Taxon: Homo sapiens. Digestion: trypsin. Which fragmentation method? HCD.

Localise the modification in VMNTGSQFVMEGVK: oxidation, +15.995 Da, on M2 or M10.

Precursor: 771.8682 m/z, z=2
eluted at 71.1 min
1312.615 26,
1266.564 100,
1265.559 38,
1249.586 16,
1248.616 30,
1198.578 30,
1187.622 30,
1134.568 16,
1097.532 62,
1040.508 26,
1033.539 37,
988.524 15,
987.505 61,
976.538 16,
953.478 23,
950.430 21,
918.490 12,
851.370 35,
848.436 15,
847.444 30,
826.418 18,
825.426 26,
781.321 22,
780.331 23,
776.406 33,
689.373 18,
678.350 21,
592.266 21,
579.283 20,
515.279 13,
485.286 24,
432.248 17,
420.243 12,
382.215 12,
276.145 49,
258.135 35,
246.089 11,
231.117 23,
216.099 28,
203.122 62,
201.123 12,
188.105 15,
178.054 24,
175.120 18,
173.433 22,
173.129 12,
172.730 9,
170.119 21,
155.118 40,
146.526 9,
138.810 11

The assignment to M10 agrees with y10 at 1097.532, y11 at 1198.578 and y12 at 1312.615, while the assignment to M2 does not. Site: M10. Peptide: VMNTGSQFVM[Oxidation]EGVK.

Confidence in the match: 0.99
Fragment annotation:
- a2, 203.122
- b2, 231.117
- y4, 432.248
- y5, 579.283
- y6, 678.350
- y7, 825.426
- y8, 953.478
- y10-CH4SO, 1033.539
- y9, 1040.508
- y10, 1097.532
- y11, 1198.578
- y12, 1312.615